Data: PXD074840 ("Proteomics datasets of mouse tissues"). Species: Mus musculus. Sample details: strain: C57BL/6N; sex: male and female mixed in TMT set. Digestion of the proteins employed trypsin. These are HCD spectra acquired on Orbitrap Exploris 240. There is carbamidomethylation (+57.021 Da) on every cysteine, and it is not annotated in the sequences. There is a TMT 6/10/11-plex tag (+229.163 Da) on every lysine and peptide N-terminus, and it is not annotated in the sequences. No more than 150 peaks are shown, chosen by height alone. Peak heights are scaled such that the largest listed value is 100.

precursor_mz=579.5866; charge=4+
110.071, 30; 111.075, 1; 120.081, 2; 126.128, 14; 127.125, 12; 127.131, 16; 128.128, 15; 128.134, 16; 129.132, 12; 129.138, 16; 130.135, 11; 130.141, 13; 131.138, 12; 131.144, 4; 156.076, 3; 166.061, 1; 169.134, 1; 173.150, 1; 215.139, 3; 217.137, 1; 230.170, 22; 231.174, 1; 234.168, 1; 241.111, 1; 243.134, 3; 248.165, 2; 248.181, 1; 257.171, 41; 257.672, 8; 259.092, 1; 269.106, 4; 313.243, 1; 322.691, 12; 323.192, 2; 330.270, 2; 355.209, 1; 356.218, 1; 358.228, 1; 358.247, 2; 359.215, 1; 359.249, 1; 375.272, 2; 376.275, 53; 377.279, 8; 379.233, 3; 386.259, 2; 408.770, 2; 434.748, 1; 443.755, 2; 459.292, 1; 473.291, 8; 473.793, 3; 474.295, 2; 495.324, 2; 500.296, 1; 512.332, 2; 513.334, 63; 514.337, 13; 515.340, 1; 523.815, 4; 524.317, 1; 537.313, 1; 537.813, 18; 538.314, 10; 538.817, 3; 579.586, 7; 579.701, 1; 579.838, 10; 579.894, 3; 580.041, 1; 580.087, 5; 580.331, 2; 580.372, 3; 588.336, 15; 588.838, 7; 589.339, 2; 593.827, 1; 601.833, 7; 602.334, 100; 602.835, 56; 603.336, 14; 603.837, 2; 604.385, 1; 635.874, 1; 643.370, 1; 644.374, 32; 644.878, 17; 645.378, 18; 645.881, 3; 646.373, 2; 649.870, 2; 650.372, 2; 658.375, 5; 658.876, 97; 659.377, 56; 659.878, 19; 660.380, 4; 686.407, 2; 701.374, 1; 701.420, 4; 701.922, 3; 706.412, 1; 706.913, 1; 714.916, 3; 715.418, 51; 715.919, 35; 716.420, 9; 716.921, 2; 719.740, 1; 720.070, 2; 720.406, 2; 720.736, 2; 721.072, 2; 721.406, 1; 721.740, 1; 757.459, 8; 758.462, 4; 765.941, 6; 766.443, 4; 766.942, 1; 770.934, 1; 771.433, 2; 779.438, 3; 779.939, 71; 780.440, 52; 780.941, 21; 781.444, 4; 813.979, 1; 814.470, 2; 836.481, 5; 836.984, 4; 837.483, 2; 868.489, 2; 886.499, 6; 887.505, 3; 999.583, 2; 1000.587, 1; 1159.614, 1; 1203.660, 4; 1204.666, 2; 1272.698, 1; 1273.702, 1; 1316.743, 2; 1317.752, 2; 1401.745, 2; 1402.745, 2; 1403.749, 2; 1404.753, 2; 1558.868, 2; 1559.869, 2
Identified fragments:
602.334 b6 2+
658.876 b7 2+
779.939 b9 2+
513.334 y2
659.377 b7 2+ isotope
602.835 b6 2+ isotope
376.275 y1
780.440 b9 2+ isotope
715.418 b8 2+
257.171 y2 2+
715.919 b8 2+ isotope
644.374 y3
110.071 H immonium
230.170 tag ion
780.941 b9 2+ 2nd isotope
659.878 b7 2+ 2nd isotope
537.813 b5 2+
645.378 y3 isotope
129.138 tag reporter
127.131 tag reporter
128.134 tag reporter
128.128 tag reporter
126.128 tag reporter
603.336 b6 2+ 2nd isotope
130.141 tag reporter
514.337 y2 isotope
131.138 tag reporter
127.125 tag reporter
322.691 y3 2+
129.132 tag reporter
130.135 tag reporter
579.838 precursor 4+ isotope
538.314 b5 2+ isotope
716.420 b8 2+ 2nd isotope
757.459 y4
473.291 b4 2+
377.279 y1 isotope
257.672 y2 2+ isotope
579.586 precursor 4+
886.499 y5
580.087 precursor 4+ 2nd isotope
836.481 b10 2+
131.144 tag reporter
781.444 b9 2+ 3rd isotope
269.106 int(MH)
1203.660 b6
836.984 b10 2+ isotope
758.462 y4 isotope
660.380 b7 2+ 3rd isotope
473.793 b4 2+ isotope
243.134 int(EL)
887.505 y5 isotope
538.817 b5 2+ 2nd isotope
215.139 int(EL-CO)
379.233 y4 2+
1316.743 b7
323.192 y3 2+ isotope
1204.666 b6 isotope
408.770 b3 2+
999.583 y6
649.870 b7-H2O 2+
358.247 b2 2+
1317.752 b7 isotope
650.372 b7-H2O 2+ isotope
603.837 b6 2+ 3rd isotope
716.921 b8 2+ 3rd isotope
771.433 b9-H2O 2+ isotope
474.295 b4 2+ 2nd isotope
837.483 b10 2+ 2nd isotope
1558.868 b9
443.755 y5 2+
868.489 y5-H2O
495.324 y2-H2O
1559.869 b9 isotope
358.228 b1
434.748 y5-H2O 2+
515.340 y2 2nd isotope
231.174 tag ion isotope
770.934 b9-H2O 2+
111.075 H immonium isotope
706.412 b8-H2O 2+
1000.587 y6 isotope
500.296 y6 2+
241.111 int(MH-CO)
356.218 int(ELL)
706.913 b8-H2O 2+ isotope
259.092 int(EE)
593.827 b6-NH3 2+
Possible peptides:
1. QKTEEELLEIMHK	very high, 99%
Precursor error: -0.1 ppm | Backbone bonds with an ion: 12 of 12 | Protein: Carboxylesterase 1F (Ces1f, Q91WU0) | Position in protein: 287-299 | Protein's organism: Mus musculus